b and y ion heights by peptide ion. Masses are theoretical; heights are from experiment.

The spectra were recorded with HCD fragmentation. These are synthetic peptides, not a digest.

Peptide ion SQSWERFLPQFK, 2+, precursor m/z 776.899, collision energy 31
-----
147.113/27.7 (y1)
216.098/21.6 (b2)
294.181/42.9 (y2)
519.293/68.8 (y4)
625.838/6.0 (y9(2+))
669.354/8.1 (y10(2+))
733.383/6.1 (y11(2+))
921.421/18.9 (b7)
1034.505/100.0 (b8)
1259.617/44.8 (b10)
1337.700/9.9 (y10)
-----

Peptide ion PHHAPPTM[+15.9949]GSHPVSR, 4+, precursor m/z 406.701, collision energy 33
-----
175.119/9.6 (y1)
181.113/7.0 (y3(2+))
186.593/7.5 (b3(2+))
222.111/10.8 (b4(2+))
229.640/45.4 (y4(2+))
235.119/64.9 (b2)
247.133/3.0 (y7(3+))
262.151/15.7 (y2)
270.638/24.0 (b5(2+))
298.169/9.1 (y5(2+))
319.164/4.3 (b6(2+))
341.685/2.1 (y6(2+))
361.219/21.7 (y3)
362.178/3.9 (y10(3+))
369.688/1.3 (b7(2+))
370.196/10.9 (y7(2+))
372.178/36.9 (b3)
394.529/10.6 (y11(3+))
443.215/34.0 (b4)
443.714/18.7 (y8(2+))
458.272/100.0 (y4)
463.895/1.1 (y13(3+))
494.237/18.1 (y9(2+))
540.268/7.0 (b5)
542.764/25.9 (y10(2+))
591.290/13.1 (y11(2+))
595.331/11.7 (y5)
626.809/1.7 (y12(2+))
682.363/4.8 (y6)
739.385/21.7 (y7)
886.420/4.8 (y8)
987.468/2.8 (y9)
1084.520/1.0 (y10)
-----

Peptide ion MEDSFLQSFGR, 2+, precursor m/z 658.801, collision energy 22
-----
175.119/3.4 (y1)
232.140/22.0 (y2)
261.090/67.8 (b2)
376.117/29.6 (b3)
379.209/16.9 (y3)
427.730/1.5 (y7(2+))
463.149/19.3 (b4)
466.241/66.3 (y4)
528.759/4.0 (y9(2+))
593.280/8.3 (y10(2+))
594.299/68.8 (y5)
610.218/20.5 (b5)
707.383/73.8 (y6)
723.302/20.0 (b6)
851.360/15.9 (b7)
854.452/32.8 (y7)
938.392/6.2 (b8)
941.484/31.5 (y8)
1056.511/100.0 (y9)
1085.461/2.6 (b9)
1142.482/1.5 (b10)
1185.553/21.1 (y10)
-----

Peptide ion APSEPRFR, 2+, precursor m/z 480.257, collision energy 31
-----
169.097/16.2 (b2)
175.119/29.1 (y1)
256.129/7.4 (b3)
288.174/82.6 (y4(2+))
322.187/5.2 (y2)
352.696/5.3 (y5(2+))
385.172/16.4 (b4)
396.212/16.6 (y6(2+))
444.738/100.0 (y7(2+))
478.288/0.8 (y3)
575.341/35.5 (y4)
638.326/6.2 (b6)
704.384/5.0 (y5)
785.394/6.7 (b7)
791.416/19.3 (y6)
888.469/2.6 (y7)
-----

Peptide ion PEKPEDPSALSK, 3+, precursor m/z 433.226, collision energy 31
-----
147.113/31.6 (y1)
227.103/29.8 (b2)
234.145/44.0 (y2)
291.150/3.9 (b5(2+))
301.679/72.8 (y6(2+))
347.229/15.0 (y3)
348.664/84.7 (b6(2+))
355.198/20.2 (b3)
359.193/4.0 (y7(2+))
397.190/9.0 (b7(2+))
418.266/24.5 (y4)
440.706/15.8 (b8(2+))
472.240/18.7 (y9(2+))
476.225/30.0 (b9(2+))
505.298/39.4 (y5)
532.767/6.6 (b10(2+))
536.288/10.5 (y10(2+))
576.283/3.0 (b11(2+))
581.293/15.2 (b5)
600.809/13.8 (y11(2+))
602.351/100.0 (y6)
696.320/21.6 (b6)
717.378/11.7 (y7)
846.420/4.3 (y8)
880.405/2.0 (b8)
943.473/25.0 (y9)
951.442/15.4 (b9)
-----

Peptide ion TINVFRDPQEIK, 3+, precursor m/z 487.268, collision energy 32
-----
147.113/31.7 (y1)
215.139/22.3 (b2)
260.197/27.2 (y2)
307.679/0.6 (y5(2+))
329.182/5.2 (b3)
365.193/0.5 (y6(2+))
389.239/4.9 (y3)
428.250/0.5 (b4)
443.243/1.2 (y7(2+))
516.777/13.2 (y8(2+))
536.283/0.7 (b9(2+))
566.311/13.8 (y9(2+))
614.351/43.5 (y5)
623.333/100.0 (y10(2+))
657.346/0.4 (b11(2+))
679.875/10.0 (y11(2+))
729.378/3.0 (y6)
846.447/0.6 (b7)
885.479/1.6 (y7)
1032.547/5.4 (y8)
1071.558/3.2 (b9)
-----